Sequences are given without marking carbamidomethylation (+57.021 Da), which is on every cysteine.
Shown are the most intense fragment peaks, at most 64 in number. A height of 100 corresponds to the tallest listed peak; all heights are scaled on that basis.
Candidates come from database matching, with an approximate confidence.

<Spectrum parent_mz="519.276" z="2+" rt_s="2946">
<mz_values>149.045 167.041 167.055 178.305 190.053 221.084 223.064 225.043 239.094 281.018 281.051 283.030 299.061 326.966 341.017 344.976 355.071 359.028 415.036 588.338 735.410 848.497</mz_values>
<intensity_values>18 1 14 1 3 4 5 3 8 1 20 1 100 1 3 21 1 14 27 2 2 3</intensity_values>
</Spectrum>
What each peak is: 190.053 is b1, 848.497 is y7, 735.410 is y6, 588.338 is y5
Call: (+42.01)-M(+15.99)LFNSVLR
Assignment confidence: strong, 90%
Chemical formula: C46H76N12O13S | Explained intensity: 4% | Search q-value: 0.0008 | From protein: Denticleless protein homolog (DTL, Q9NZJ0) | Observed mass: 1036.537 Da | Order not shown by the fragments: N4-R8

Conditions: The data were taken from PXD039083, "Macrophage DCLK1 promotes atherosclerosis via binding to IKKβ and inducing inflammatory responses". The biological material was derived from Homo sapiens. Sample conditions: strain: HEK293T; material: cell lysate immunoprecipitate; genotype: Flag-DCLK1 overexpression; extract: co-immunoprecipitation. Cleavage enzyme: trypsin. Mass spectrometer Q Exactive Plus, fragmentation HCD.